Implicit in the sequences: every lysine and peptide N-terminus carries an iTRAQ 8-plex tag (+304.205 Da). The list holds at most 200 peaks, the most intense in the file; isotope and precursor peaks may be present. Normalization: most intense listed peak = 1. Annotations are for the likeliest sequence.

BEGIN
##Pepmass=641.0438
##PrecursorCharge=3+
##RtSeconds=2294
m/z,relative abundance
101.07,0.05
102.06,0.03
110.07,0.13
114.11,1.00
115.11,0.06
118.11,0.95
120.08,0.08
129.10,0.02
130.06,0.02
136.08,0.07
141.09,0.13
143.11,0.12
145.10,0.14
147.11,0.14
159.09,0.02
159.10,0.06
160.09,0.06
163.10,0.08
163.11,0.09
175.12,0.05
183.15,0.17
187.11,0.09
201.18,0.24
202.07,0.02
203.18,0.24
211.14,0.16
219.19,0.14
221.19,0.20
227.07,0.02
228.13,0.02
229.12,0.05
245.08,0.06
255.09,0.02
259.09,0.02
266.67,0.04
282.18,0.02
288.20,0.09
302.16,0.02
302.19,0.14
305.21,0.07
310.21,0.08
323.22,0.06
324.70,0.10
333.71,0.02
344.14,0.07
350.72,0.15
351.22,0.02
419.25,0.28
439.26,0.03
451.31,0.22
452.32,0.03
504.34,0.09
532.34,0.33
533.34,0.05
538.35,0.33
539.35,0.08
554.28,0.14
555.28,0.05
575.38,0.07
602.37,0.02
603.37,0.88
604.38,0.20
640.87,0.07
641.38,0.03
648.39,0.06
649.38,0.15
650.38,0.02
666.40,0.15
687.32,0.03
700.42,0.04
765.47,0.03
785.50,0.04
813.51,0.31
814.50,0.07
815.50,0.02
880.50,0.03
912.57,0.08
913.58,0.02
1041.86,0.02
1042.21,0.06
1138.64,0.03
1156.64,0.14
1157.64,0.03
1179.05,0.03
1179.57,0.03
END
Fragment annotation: 101.07 imm Q, 102.06 imm E, 114.11 reporter ion, 115.11 reporter ion, 118.11 reporter ion, 183.15 int. PL-28, 211.14 int. PL, 228.13 int. VQ, 245.08 int. ED, 282.18 int. LAP, 305.21 intact tag, 310.21 int. PLV, 324.70 y3-18^2, 333.71 y3^2, 344.14 int. VED, 419.25 b1, 451.31 y1, 504.34 a2, 532.34 b2, 533.34 b2+i, 538.35 y2, 539.35 y2+i, 554.28 int. PLVED, 555.28 int. PLVED+i, 575.38 a3, 603.37 b3, 604.38 b3+i, 648.39 y3-18, 649.38 y3-17, 650.38 y3-17+i, 666.40 y3, 700.42 b4, 765.47 y4, 813.51 b5, 814.50 b5+i, 880.50 y5, 912.57 b6, 1138.64 b8-18, 1156.64 b8, 1157.64 b8+i
Proposed sequence: NLAPLVEDVQSK
ID confidence: high
Modifications: only the fixed ones | Chemical formula: C71[13C]14H145N21[15N]2O26 | Bond coverage: 11 of 11 | Precursor neutral mass: 1920.110 Da | Order not shown by the fragments: none

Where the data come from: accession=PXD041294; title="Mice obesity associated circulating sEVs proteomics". Experimental condition: organism: Mus musculus; strain: C57BL/6; material: circulating small extracellular vesicles from blood; extract: ultracentrifugation-purified small extracellular vesicles, tryptic peptides; diet: control diet and high fat diet samples mixed (iTRAQ). The enzyme used for digestion was trypsin. Tandem mass spectra were obtained on Q Exactive.